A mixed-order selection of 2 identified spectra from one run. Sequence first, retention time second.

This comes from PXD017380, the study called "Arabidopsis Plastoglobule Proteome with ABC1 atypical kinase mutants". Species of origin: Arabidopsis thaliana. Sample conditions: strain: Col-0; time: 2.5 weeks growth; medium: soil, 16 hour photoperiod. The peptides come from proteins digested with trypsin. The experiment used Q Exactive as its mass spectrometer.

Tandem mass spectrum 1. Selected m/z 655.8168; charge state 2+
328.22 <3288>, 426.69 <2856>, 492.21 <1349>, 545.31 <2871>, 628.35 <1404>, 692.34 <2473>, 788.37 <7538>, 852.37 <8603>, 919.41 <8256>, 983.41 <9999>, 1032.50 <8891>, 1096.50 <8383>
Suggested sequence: TLLMC(cam)M(ox)GEALR 0.99
Ions assigned: 545.31 is y5 | 692.34 is y6 | 852.37 is y7 | 426.69 is y7^2+ | 983.41 is y8 | 492.21 is y8^2+ | 1096.50 is y9 | 328.22 is b3 | 788.37 is y7-CH4SO | 919.41 is y8-CH4SO | 1032.50 is y9-CH4SO
Elution time: 31.5 minutes

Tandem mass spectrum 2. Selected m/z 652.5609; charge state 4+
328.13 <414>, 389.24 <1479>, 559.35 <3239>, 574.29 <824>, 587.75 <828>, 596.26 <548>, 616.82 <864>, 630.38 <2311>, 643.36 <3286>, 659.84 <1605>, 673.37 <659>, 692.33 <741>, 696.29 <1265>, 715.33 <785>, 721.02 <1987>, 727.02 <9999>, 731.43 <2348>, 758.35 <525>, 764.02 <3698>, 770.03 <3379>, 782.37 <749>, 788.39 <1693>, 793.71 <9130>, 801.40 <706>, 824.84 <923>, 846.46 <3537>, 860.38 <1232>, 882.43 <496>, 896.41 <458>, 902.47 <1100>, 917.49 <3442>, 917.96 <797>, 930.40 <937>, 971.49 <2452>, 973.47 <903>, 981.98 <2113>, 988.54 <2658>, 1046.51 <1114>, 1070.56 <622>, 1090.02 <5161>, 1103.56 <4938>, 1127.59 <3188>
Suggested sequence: EVAESEEEKEESKDAADTAGLLEK 0.99
Ions assigned: 389.24 is y3 | 559.35 is y5 | 630.38 is y6 | 731.43 is y7 | 846.46 is y8 | 917.49 is y9 | 988.54 is y10 | 1103.56 is y11 | 659.84 is y13^2+ | 981.98 is y18^2+ | 1046.51 is y19^2+ | 1090.02 is y20^2+ | 727.02 is y20^3+ | 770.03 is y21^3+ | 793.71 is y22^3+ | 971.49 is y10-NH3 | 973.47 is y18-NH3^2+ | 930.40 is b17-NH3^2+
Elution time: 29.7 minutes